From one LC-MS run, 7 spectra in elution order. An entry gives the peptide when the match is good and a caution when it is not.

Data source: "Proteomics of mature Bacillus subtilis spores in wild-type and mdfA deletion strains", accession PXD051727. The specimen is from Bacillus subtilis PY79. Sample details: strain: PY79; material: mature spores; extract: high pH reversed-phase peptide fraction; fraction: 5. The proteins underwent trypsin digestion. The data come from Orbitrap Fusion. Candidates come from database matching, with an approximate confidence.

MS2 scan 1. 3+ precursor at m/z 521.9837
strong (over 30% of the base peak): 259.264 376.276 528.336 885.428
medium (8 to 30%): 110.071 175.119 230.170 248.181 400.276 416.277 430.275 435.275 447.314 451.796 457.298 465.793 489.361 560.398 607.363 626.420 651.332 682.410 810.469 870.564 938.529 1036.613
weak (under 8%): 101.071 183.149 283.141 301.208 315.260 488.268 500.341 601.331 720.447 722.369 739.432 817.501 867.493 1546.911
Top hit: no reliable match

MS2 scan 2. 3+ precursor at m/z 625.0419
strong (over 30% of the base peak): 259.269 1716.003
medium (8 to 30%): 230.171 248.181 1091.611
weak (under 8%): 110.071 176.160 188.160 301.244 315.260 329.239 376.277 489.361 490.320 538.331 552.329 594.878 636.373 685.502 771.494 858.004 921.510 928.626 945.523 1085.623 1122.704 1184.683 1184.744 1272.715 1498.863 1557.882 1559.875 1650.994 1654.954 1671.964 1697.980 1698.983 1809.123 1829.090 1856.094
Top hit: (tmt)-K(tmt)VIEHGLDM(ox)K(tmt)
Reliability: very low
Identified fragments: 110.071 [H immonium], 230.171 [tag ion], 376.277 [y1], 928.626 [b4], 1122.704 [b6]

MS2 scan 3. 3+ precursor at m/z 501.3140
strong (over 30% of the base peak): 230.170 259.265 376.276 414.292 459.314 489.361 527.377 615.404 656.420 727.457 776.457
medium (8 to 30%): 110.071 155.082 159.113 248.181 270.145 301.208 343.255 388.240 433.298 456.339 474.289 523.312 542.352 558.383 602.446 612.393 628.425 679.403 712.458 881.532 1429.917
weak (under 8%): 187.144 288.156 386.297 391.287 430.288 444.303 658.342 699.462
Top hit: no confident match

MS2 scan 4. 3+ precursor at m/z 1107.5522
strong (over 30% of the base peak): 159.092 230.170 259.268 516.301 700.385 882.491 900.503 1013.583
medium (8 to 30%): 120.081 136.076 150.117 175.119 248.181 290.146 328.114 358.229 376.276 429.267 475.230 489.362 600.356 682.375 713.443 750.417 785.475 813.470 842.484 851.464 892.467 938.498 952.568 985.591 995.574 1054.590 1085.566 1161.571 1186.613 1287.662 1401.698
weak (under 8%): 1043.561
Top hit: unidentified

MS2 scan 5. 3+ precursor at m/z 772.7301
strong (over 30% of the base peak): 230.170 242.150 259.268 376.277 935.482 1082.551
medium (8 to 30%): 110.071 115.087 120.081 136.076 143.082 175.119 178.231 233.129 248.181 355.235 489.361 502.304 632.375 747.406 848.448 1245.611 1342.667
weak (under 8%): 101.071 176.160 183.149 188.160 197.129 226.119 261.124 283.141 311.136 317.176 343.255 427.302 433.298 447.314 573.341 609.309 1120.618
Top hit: no reliable match

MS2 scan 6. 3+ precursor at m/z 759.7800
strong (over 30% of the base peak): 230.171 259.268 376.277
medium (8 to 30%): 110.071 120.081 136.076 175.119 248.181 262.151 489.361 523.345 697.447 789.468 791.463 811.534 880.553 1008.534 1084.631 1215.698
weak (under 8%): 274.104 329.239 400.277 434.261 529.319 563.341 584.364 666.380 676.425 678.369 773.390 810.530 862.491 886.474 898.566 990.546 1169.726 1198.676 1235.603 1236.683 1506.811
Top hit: unassigned

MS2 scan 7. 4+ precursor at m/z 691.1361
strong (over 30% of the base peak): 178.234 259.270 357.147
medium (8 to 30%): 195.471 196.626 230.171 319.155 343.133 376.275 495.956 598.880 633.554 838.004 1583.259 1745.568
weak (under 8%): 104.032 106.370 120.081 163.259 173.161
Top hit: unidentified